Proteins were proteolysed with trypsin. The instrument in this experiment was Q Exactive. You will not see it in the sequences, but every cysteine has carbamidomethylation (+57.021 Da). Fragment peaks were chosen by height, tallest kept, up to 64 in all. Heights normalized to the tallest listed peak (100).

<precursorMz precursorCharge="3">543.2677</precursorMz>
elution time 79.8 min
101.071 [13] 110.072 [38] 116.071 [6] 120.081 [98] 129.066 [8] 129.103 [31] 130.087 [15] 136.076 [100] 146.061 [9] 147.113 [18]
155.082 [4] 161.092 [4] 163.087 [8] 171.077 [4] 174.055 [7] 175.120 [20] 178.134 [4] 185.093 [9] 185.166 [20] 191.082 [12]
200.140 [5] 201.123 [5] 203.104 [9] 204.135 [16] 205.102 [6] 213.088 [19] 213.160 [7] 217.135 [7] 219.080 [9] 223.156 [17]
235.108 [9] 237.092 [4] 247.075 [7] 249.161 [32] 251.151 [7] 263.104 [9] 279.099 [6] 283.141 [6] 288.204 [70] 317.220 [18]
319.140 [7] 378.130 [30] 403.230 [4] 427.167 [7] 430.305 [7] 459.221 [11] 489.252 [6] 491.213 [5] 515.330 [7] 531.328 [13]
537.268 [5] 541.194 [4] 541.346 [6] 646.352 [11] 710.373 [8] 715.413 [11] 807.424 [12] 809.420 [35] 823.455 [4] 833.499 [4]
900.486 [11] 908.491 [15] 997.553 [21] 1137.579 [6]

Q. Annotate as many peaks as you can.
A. [(175.120, "y1"), (288.204, "y2"), (403.230, "y3"), (531.328, "y4"), (646.352, "y5"), (809.420, "y6"), (908.491, "y7"), (1137.579, "y9"), (217.135, "a2"), (537.268, "parent-H2O(3+)"), (185.093, "int(PD-CO)"), (213.088, "int(PD)"), (219.080, "int(DM-CO)"), (247.075, "int(DM)"), (279.099, "int(YD)"), (101.071, "immonium Q"), (120.081, "immonium F"), (136.076, "immonium Y")]

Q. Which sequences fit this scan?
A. FPDMTQVYDKDLR (prob. 0.99)

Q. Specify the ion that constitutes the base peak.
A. The peak at m/z 136.076 belongs to immonium Y, i.e. the immonium ion of tyrosine.